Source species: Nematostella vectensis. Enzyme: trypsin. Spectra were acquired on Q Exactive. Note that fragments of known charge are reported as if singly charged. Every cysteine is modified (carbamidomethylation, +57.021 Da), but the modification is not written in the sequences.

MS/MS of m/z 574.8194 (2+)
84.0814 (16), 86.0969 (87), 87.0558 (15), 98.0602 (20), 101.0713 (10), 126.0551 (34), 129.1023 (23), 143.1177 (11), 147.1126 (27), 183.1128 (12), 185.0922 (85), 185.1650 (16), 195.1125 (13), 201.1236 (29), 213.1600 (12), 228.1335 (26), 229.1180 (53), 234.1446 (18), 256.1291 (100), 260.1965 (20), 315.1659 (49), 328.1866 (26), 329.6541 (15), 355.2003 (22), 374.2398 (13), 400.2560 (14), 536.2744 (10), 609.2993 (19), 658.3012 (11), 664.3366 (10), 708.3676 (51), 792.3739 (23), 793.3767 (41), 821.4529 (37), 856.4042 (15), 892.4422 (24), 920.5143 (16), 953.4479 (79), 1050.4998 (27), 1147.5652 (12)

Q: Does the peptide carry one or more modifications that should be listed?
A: No.

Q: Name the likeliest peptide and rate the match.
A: LDVLVNNAYK, 99%

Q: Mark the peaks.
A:
* 147.1126 = y1
* 609.2993 = y5
* 708.3676 = y6
* 821.4529 = y7
* 920.5143 = y8
* 229.1180 = b2
* 328.1866 = b3
* 129.1023 = y1-H2O
* 201.1236 = a2
* 84.0814 = imm K-NH3
* 86.0969 = imm L/I
* 87.0558 = imm N

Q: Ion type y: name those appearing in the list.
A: y1, y5, y6, y7 and y8.

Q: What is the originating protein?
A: Dehydrogenase/reductase SDR family member 1 (NEMVEDRAFT_v1g172704, A7SP30), residues 89 to 98.

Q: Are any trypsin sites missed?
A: It has none.

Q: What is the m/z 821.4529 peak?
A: The signal at m/z 821.4529 corresponds to y7, namely the last 7 residues (LVNNAYK), charge 1+.